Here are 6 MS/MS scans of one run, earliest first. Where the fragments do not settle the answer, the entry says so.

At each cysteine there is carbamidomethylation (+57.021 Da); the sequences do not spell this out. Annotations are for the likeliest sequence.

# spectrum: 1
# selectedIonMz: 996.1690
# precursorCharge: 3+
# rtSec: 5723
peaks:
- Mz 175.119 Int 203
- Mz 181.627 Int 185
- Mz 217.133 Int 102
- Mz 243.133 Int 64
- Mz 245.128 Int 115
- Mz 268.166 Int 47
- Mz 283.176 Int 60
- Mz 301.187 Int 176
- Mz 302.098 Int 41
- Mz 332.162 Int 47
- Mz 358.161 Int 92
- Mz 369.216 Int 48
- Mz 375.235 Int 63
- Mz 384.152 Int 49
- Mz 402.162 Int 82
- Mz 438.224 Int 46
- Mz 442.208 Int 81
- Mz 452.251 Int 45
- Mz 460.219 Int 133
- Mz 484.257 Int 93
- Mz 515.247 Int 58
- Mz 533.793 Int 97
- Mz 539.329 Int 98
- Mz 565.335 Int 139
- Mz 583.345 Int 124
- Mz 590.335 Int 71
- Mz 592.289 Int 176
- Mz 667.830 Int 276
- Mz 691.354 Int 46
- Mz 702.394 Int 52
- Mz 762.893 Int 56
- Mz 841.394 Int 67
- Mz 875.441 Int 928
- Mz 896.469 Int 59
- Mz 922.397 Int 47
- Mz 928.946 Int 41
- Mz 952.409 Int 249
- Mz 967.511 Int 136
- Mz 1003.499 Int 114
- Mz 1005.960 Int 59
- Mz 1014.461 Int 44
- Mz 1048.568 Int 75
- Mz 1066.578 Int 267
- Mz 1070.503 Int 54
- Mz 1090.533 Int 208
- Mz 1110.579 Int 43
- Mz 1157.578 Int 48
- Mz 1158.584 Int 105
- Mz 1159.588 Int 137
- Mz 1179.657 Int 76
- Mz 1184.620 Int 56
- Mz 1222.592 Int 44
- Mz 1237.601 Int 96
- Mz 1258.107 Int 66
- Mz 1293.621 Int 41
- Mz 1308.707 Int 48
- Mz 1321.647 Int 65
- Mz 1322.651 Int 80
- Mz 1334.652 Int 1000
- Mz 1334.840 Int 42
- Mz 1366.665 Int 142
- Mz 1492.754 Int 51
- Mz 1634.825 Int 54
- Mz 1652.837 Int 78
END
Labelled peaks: y1 +R 175.119 | y3 +SL 375.235 | y5 +GC 592.289 | y6 +V 691.354 | y8 +PS 875.441 | y8++ 438.224 | y9 +Q 1003.499 | y10 +S 1090.533 | y11 +F 1237.601 | y12 +P 1334.652 | y12++ 667.830 | b4 369.216 | b6 +TL 583.345 | b9 +PTD 896.469 | b10 +A 967.511 | b11 +V 1066.578 | b12 +L 1179.657 | b13 +E 1308.707 | b16 +DTQ 1652.837 | b5-H2O 452.251 | b6-H2O 565.335 | b11-H2O 1048.568 | b16-H2O 1634.825 | internal PF-CO 217.133 | internal LE 243.133 | internal PF 245.128 | internal PVA 268.166 | internal PFS 332.162 | internal LED 358.161 | internal QPFS 460.219
First choice: TPVATLPTDAVLEDTQPFSQPSVGCSLR (prob. 98%)
Explained intensity: 65%

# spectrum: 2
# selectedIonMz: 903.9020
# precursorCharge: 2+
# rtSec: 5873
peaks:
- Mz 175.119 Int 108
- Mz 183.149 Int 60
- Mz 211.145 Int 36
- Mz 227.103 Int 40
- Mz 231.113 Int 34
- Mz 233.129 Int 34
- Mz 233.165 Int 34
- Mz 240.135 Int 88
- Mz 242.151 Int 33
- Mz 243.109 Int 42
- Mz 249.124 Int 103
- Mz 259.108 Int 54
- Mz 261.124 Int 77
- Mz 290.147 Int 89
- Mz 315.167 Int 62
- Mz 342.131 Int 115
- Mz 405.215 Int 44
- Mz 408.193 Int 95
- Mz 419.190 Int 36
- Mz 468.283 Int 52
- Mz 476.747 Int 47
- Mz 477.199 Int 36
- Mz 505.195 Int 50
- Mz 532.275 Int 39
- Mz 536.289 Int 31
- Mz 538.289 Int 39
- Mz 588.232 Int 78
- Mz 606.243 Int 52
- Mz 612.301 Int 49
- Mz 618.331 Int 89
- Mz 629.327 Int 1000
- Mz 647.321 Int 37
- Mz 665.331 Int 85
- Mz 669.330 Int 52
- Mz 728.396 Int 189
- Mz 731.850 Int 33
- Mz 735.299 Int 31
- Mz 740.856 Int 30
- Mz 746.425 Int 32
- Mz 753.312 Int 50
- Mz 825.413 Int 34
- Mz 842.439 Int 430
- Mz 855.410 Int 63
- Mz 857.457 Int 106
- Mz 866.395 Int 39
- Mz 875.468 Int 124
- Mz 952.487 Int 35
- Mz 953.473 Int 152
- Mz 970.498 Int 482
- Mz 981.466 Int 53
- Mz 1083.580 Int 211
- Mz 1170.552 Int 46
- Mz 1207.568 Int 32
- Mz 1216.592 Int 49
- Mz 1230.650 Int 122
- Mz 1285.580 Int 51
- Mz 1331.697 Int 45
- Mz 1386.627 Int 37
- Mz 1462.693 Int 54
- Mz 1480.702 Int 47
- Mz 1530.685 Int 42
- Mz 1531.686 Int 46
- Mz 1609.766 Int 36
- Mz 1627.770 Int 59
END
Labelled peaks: y4 538.289 | y5 +M 669.330 | y6 +W 855.410 | y9 +SDL 1170.552 | y10 +D 1285.580 | y11 +T 1386.627 | y13 +GS 1530.685 | b2-H2O 259.108 | a2 249.124 | y13 iso1 1531.686
First choice: EFGSTDSDLWMDYIK (prob. 90%)
Explained intensity: 9%
Apparently also in the isolation window: EKPYFPIPEDYTFIQNVPLEDR/3 at m/z 904.12, with y1 175.119 | y2 290.147 | y3 419.190 | y4 532.275 | y5 629.327 | b5 665.331 | y6 728.396 | y7 842.439 | b7 875.468 | y8 970.498 | y9 1083.580 | b10 1216.592 | y10 1230.650 | y11 1331.697 | b12 1480.702 | b13 1627.770

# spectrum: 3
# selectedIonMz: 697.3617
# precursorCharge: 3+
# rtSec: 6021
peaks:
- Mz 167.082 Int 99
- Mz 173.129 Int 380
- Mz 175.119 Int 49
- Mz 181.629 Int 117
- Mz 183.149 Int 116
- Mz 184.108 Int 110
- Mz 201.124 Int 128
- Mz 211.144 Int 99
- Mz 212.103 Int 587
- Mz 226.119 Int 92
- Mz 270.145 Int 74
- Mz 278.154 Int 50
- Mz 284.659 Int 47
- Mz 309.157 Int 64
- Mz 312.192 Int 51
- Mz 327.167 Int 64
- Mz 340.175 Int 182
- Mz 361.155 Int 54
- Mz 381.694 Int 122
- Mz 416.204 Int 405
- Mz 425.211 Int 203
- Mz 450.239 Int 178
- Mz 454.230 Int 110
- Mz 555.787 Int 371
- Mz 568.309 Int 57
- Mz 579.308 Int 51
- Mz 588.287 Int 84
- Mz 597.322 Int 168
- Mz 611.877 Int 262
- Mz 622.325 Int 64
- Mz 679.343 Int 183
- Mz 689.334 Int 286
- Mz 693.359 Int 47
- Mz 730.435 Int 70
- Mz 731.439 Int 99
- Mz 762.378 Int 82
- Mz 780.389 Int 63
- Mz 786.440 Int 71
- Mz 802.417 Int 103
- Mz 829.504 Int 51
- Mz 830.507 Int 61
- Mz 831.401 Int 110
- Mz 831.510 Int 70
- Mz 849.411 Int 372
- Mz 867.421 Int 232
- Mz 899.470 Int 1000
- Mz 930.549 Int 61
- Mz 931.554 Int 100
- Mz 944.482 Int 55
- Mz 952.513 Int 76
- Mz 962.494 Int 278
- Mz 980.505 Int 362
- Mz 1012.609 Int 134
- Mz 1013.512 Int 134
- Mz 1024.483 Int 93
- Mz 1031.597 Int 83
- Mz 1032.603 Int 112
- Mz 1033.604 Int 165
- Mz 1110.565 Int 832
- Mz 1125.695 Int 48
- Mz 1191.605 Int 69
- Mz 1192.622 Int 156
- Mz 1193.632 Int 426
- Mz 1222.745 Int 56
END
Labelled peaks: y2 +MK 278.154 | y4 +YF 588.287 | y5 +T 689.334 | y6 +I 802.417 | y7 +P 899.470 | y7++ 450.239 | y8 +N 1013.512 | y9 +P 1110.565 | y9++ 555.787 | b3 +TPA 270.145 | b5 +PS 454.230 | b7 +PQ 679.343 | b8 +T 780.389 | b9 +S 867.421 | b10 +L 980.505 | b12 +PN 1191.605 | b8-H2O 762.378 | b9-H2O 849.411 | b10-H2O 962.494 | a10 952.513 | internal SL-CO 173.129 | internal LP-CO 183.149 | internal PN-CO 184.108 | internal SL 201.124 | internal LP 211.144 | internal PN 212.103 | internal PQ 226.119 | internal PNP 309.157 | internal PIT 312.192 | internal PQT 327.167 | internal PITYF 622.325
First choice: TPAPSPQTSLPNPITYFMK (prob. 98%)
Explained intensity: 63%
Apparently also in the isolation window: TAPLLLSYYLIK/2 at m/z 697.92, with y6 786.440 | y8 1012.609 | y9 1125.695 | y10 1222.745

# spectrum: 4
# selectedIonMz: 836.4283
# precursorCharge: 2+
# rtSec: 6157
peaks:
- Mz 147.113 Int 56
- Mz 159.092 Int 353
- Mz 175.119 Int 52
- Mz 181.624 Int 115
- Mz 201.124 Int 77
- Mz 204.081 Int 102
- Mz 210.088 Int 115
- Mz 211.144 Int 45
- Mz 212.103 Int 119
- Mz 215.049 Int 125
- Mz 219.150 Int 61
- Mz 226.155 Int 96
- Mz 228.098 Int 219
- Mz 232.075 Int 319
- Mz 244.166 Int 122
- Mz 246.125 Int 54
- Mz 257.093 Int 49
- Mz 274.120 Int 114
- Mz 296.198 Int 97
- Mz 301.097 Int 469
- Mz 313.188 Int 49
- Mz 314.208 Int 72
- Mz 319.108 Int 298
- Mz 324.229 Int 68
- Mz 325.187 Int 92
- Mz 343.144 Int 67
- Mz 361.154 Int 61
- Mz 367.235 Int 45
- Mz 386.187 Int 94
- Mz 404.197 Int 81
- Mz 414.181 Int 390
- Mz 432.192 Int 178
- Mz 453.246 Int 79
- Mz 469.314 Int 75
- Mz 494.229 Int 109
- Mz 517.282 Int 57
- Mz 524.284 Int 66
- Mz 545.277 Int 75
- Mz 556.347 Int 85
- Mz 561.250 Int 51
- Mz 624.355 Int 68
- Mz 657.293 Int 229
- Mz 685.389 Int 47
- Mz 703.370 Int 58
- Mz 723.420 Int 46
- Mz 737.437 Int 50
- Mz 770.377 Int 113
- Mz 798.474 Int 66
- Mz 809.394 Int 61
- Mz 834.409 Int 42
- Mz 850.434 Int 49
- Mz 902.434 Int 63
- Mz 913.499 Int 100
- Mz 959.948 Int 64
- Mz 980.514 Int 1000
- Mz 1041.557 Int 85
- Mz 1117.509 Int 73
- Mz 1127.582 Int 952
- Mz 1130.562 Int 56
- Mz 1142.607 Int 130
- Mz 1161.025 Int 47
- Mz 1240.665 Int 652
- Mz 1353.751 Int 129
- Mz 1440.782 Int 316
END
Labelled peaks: y1 +K 147.113 | y4 +SEM 494.229 | y5 +Y 657.293 | y6 +I 770.377 | y8 +PL 980.514 | y9 +F 1127.582 | y10 +I 1240.665 | y11 +I 1353.751 | y12 +S 1440.782 | b2 +AC 232.075 | b3 +S 319.108 | b4 +I 432.192 | b5 +I 545.277 | b3-H2O 301.097 | b4-H2O 414.181 | a2 204.081 | a4 404.197 | a5 517.282 | internal SI 201.124 | internal PL 211.144 | internal SII-H2O 296.198 | internal SII 314.208 | internal PLI 324.229 | internal CSI-H2O 343.144 | internal CSI 361.154 | internal PLIYSE 703.370
First choice: ACSIIFPLIYSEMK (prob. 99%)
Explained intensity: 65%
Apparently also in the isolation window: WSWEDWSDCLTQDLESPKPK/3 at m/z 836.38, with y2 244.166 | b2 274.120 | y4 469.314 | y5 556.347 | y6 685.389 | y7 798.474 | y8 913.499 | y9 1041.557 | y10 1142.607

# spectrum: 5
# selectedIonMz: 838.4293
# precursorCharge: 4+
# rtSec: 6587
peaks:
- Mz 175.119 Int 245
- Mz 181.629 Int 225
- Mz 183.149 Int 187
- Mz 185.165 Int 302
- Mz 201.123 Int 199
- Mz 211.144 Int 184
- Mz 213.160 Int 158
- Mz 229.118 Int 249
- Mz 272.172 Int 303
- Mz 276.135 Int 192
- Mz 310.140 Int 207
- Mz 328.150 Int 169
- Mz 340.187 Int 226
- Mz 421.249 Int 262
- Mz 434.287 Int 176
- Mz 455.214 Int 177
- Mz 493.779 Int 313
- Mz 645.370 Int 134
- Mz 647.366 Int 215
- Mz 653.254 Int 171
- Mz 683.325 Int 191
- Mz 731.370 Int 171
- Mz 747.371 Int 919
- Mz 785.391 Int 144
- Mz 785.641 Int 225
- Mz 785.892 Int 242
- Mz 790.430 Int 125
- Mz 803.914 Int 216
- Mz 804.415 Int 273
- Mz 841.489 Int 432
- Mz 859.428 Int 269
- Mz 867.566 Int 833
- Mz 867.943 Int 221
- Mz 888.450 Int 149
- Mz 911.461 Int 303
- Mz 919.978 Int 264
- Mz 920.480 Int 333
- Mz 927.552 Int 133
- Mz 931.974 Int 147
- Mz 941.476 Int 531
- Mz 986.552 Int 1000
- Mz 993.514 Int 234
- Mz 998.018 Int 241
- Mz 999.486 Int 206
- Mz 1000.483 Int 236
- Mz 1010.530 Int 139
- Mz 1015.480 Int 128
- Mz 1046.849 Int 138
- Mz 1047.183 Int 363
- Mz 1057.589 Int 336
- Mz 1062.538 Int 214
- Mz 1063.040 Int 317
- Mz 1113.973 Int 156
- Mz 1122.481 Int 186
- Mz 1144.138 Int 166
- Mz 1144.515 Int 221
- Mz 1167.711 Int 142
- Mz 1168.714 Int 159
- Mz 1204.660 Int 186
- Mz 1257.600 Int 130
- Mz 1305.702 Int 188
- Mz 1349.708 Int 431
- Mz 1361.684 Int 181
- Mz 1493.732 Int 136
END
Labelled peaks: y1 +R 175.119 | y5 645.370 | y7 +PV 841.489 | y7++ 421.249 | y13 1493.732 | y13++ 747.371 | y14++ +I 803.914 | y15++ +Q 867.943 | y16++ +F 941.476 | y17++ +L 998.018 | y18++ +E 1062.538 | y27+++ 1046.849 | y27++++ 785.391 | b2 +VL 213.160 | y15-NH3++ 859.428 | a2 185.165 | internal PLE 340.187 | internal PLED 455.214 | internal PDHSTD 653.254 | internal PLEDLD 683.325 | y27++++ iso1 785.641 | y27++++ iso2 785.892 | y14++ iso1 804.415 | y27+++ iso1 1047.183 | y18++ iso1 1063.040
First choice: VLPLEDLDGFQELFQIPDHSTDPVIDNKR (prob. 90%)
Explained intensity: 42%
Apparently also in the isolation window: VETGVLKPGMVVTFAPVNVTTEVK/3 at m/z 839.14, with b2 229.118 | y7 790.430 | y9 986.552 | y10 1057.589 | y11 1204.660 | y12 1305.702

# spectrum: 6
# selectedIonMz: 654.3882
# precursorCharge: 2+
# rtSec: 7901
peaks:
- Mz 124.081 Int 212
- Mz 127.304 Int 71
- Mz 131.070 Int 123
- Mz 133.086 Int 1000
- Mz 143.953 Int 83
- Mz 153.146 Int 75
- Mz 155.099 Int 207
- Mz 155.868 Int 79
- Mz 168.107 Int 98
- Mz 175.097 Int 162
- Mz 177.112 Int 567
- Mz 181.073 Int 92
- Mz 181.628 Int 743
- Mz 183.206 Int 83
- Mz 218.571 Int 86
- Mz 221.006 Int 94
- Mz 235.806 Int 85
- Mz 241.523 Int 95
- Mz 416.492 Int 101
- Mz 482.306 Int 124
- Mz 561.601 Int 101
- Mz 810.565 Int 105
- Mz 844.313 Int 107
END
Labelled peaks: y4 482.306
First choice: SPVDVSKIPLPR (prob. 60%)

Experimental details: The sample was sourced from Cricetulus griseus. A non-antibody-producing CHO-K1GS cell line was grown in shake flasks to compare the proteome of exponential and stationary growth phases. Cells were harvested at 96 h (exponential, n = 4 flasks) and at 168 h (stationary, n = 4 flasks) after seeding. Recorded for this sample: strain: CHO-K1GS (non-antibody producing); material: cell pellet; medium: CD FortiCHO with 4 mM L-glutamine; treatment: cycloheximide before harvest; dose: 100 µg/ml for 5 min; time: 96 h (exponential phase). Digestion enzyme: trypsin. Precursors were fragmented using HCD; instrument: Orbitrap Eclipse.